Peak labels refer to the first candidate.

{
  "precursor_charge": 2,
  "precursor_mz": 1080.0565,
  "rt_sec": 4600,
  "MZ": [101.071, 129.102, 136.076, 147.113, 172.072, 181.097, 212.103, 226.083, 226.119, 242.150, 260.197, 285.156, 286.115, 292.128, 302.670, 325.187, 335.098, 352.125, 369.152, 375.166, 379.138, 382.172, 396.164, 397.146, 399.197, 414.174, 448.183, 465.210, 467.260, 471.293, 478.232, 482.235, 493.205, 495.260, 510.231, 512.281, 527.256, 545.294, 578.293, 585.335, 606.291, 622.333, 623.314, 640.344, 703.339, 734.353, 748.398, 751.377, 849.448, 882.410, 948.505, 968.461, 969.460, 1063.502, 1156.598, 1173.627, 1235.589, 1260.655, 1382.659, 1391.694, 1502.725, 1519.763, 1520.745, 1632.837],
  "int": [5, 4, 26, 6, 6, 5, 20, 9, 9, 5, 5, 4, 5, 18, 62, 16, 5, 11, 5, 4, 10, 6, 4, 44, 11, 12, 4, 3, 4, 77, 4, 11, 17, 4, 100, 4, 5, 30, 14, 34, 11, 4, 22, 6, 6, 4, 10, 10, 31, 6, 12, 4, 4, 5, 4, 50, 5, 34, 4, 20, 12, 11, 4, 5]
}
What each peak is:
ion	m/z
y1 +K	147.11
y2 +L	260.20
y4 +PN	471.29
y5 +N	585.34
y6 +Y	748.40
y7 +T	849.45
y10 +PQV	1173.63
y11 +S	1260.66
y12 +M	1391.69
y13 +Q	1519.76
y14 +L	1632.84
b4	414.17
b5 +L	527.26
b6 +L	640.34
y1-H2O	129.10
y10-NH3	1156.60
y13-NH3	1502.73
b2-NH3	226.08
b4-H2O	396.16
b4-NH3	397.15
b5-NH3	510.23
b6-H2O	622.33
b6-NH3	623.31
b7-NH3	751.38
b8-NH3	882.41
b9-H2O	968.46
a1	101.07
int. NG	172.07
int. NP	212.10
int. PQ	226.12
int. LQ	242.15
int. GNL	285.16
int. NGN	286.12
int. PQV	325.19
int. YNP	375.17
int. NGNL	399.20
int. VTYN	478.23
int. PQVTYN	703.34
imm Y	136.08
b9-H2O 13C	969.46
Possible peptides: {"QNGNLLQMSPQVTYNPNLK": "99%"}
Modified residues: none
Precursor mass error: +6.6 ppm
Bonds covered: 12 of 18
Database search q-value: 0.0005
Residues the ladder does not order: Q1-N4, P10-V12, P16-N17

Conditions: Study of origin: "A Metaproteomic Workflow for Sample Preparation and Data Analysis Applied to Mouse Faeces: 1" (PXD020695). Faecal microbial cells extracted in phosphate/Tween buffer, SDS lysis with bead beating, acetone/methanol precipitation, LysC/trypsin digestion, C18 StageTips; EASY-nLC 1200 with 20 cm C18 column, 113 min gradient, Q Exactive HF top-12 DDA with HCD. The sample: organism: mouse gut metagenome; material: faeces. Digestion: trypsin. Instrument: Q Exactive HF, HCD.